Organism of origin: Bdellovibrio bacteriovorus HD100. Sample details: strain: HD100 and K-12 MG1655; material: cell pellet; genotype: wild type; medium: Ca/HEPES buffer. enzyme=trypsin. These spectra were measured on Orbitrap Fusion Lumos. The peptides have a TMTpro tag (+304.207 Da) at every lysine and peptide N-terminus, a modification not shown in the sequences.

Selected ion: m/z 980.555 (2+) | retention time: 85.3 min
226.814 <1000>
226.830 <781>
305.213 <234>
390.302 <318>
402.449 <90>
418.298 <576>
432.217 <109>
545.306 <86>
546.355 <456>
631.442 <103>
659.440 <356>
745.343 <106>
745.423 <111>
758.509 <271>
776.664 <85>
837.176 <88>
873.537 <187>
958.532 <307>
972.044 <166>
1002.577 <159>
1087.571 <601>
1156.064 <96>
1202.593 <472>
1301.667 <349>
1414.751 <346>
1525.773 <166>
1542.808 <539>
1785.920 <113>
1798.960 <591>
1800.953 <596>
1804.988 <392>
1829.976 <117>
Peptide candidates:
- IQLVDEVNTVIQER | confident, 99%
Elemental formula: C79[13C]7H147N21[15N]2O28 | Matched intensity: 59% | Bonds covered: 9 of 13 | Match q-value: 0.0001 | Organism: Bdellovibrio bacteriovorus
Peak assignments:
- 305.213: intact tag
- 390.302: a1
- 418.298: b1
- 432.217: y3
- 545.306: y4
- 546.355: b2
- 631.442: a3
- 659.440: b3
- 745.423: y6
- 758.509: b4
- 873.537: b5
- 958.532: y8
- 972.044: prec-NH3++
- 1002.577: b6
- 1087.571: y9
- 1202.593: y10
- 1301.667: y11
- 1414.751: y12
- 1525.773: y13-NH3
- 1542.808: y13